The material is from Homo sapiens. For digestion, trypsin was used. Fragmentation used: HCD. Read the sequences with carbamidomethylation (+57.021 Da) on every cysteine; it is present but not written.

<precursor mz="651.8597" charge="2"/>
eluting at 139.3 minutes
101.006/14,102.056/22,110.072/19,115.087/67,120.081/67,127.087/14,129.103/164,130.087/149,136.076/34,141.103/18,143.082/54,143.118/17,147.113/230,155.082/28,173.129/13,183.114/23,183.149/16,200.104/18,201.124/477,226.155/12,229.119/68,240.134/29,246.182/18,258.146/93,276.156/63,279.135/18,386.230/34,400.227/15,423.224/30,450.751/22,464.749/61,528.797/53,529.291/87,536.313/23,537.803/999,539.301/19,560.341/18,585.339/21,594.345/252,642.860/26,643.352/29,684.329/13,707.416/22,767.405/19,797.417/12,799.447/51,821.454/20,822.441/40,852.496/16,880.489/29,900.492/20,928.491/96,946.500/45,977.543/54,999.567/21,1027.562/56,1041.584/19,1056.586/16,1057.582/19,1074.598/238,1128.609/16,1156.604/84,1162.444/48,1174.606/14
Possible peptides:
1) DLPGVRELFEK (99%)
Mods: none | Formula: C59H95N15O18 | Calculated mass: 1301.6980 Da | Protein: Pre-mRNA-splicing factor ISY1 homolog (ISY1, Q9ULR0) | Protein positions: 128-138 | Protein's organism: Homo sapiens | Precursor neutral mass: 1301.705 Da
Marked peaks: immonium E = 102.056 | immonium F = 120.081 | internal PG-CO = 127.087 | y1-H2O = 129.103 | y1-NH3 = 130.087 | y1 = 147.113 | internal PG = 155.082 | a2 = 201.124 | b2 = 229.119 | y2-H2O = 258.146 | y2 = 276.156 | y3 = 423.224 | y9-H2O^2 = 528.797 | y9-NH3^2 = 529.291 | y4 = 536.313 | y9^2 = 537.803 | y10-H2O^2 = 585.339 | y10^2 = 594.345 | b7 = 767.405 | y6 = 821.454 | a8 = 852.496 | b8 = 880.489 | y8 = 977.543 | a9 = 999.567 | b9 = 1027.562 | y9-H2O = 1056.586 | y9-H2O iso1 = 1057.582 | y9 = 1074.598 | a10 = 1128.609 | b10 = 1156.604